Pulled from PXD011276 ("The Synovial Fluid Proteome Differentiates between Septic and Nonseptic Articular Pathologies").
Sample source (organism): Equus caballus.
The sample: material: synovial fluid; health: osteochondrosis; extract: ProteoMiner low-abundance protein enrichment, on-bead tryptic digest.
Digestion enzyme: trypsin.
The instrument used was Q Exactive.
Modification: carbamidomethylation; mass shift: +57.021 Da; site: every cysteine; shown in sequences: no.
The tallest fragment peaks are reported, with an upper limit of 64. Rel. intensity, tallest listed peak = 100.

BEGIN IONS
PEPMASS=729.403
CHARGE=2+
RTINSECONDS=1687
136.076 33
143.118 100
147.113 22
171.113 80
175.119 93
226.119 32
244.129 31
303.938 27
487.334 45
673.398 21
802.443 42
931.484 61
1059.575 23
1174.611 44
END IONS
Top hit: GILDKEEADAIKR, 0.99
Formula: C62H108N18O22 | Theoretical neutral mass: 1456.7886 Da | Share of listed intensity explained: 83% | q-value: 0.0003 | Residues the ladder does not order: G1-I2, A8-D9, A10-K12
Peak annotations: 143.118: a2, 171.113: b2, 175.119: y1, 244.129: DK internal, 487.334: y4, 673.398: y6, 802.443: y7, 931.484: y8, 1059.575: y9, 1174.611: y10